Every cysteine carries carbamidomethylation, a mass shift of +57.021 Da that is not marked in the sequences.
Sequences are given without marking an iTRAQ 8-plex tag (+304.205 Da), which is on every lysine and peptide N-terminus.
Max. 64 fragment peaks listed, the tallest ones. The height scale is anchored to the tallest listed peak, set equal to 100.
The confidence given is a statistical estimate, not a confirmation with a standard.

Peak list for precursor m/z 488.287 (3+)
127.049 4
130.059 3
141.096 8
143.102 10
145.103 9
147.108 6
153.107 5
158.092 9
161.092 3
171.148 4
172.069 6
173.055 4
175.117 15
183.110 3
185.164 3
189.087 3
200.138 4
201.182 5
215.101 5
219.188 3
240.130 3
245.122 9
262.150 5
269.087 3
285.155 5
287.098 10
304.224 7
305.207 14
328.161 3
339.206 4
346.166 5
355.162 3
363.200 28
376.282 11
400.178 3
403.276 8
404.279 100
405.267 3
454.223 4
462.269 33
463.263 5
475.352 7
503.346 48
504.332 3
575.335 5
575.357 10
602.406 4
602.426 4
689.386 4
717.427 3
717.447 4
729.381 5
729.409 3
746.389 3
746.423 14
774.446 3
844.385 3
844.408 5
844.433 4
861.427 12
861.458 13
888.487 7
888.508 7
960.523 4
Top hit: VVVDGNLVTSR
ID confidence: 99%
PTMs: only the fixed ones | Molecular formula: C56[13C]7H111N18[15N]O20 | Bond coverage: 10 of 10
Peak annotations: 158.09 [y1-NH3], 161.09 [TS-CO internal], 173.06 [DG internal], 175.12 [y1], 189.09 [TS internal], 215.10 [VD internal], 245.12 [y2-NH3], 262.15 [y2], 285.16 [GNL internal], 287.10 [DGN internal], 346.17 [y3-NH3], 363.20 [y3], 376.28 [a1], 404.28 [b1], 462.27 [y4], 475.35 [a2], 503.35 [b2], 575.36 [y5], 602.43 [b3], 689.39 [y6], 717.45 [b4], 729.38 [y7-NH3], 746.42 [y7], 844.41 [y8-NH3], 861.43 [y8], 888.51 [b6], 960.52 [y9]

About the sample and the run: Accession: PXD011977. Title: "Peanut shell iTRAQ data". The analysed material came from Arachis hypogaea. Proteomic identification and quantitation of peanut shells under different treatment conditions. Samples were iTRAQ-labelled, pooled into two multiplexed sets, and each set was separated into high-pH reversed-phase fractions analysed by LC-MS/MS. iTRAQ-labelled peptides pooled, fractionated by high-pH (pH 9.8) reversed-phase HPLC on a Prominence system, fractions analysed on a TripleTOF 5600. Experimental condition: run type: fraction series; material: shell; extract: high-pH reversed-phase peptide fraction; itraq channels: mixed treatment conditions. Cleavage enzyme: trypsin. Which instrument? TripleTOF 5600.